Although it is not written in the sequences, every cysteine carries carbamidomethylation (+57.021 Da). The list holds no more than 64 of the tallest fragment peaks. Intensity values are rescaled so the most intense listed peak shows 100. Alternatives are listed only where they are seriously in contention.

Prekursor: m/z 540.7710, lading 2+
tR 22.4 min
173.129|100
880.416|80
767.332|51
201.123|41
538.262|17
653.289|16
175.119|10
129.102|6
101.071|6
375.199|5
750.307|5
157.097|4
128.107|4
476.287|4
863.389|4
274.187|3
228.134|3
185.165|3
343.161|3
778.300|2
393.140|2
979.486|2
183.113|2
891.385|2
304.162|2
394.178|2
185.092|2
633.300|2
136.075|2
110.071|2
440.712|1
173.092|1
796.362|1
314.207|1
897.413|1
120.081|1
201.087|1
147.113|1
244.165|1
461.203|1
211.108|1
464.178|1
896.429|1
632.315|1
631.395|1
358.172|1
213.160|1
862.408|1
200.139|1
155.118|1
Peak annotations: 136.075 -> Y immonium, 173.092 -> int(AE-CO), 173.129 -> a2, 175.119 -> y1, 183.113 -> b2-H2O, 185.165 -> int(VI-CO), 200.139 -> int(IN-CO), 201.087 -> int(AE), 201.123 -> b2, 213.160 -> int(VI), 228.134 -> int(IN), 304.162 -> y2, 314.207 -> b3, 343.161 -> int(IND), 358.172 -> y3-NH3, 375.199 -> y3, 393.140 -> int(NDY), 440.712 -> y7 2+, 464.178 -> int(NDYA), 538.262 -> y4, 653.289 -> y5, 750.307 -> y6-NH3, 767.332 -> y6, 862.408 -> y7-H2O, 863.389 -> y7-NH3, 880.416 -> y7, 979.486 -> y8
Candidate: TVINDYAER
Confidence: high
PTMs: none
Chemical formula: C46H73N13O17
Theoretical neutral mass: 1079.5247 Da
Matched intensity: 88%
Backbone bonds with an ion: 8 of 8
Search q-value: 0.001
Measured neutral mass: 1079.527 Da
Stretches of unproven order: none

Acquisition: The proteins were cleaved with trypsin. The instrument in this experiment was Orbitrap Exploris 480; ions were fragmented by HCD.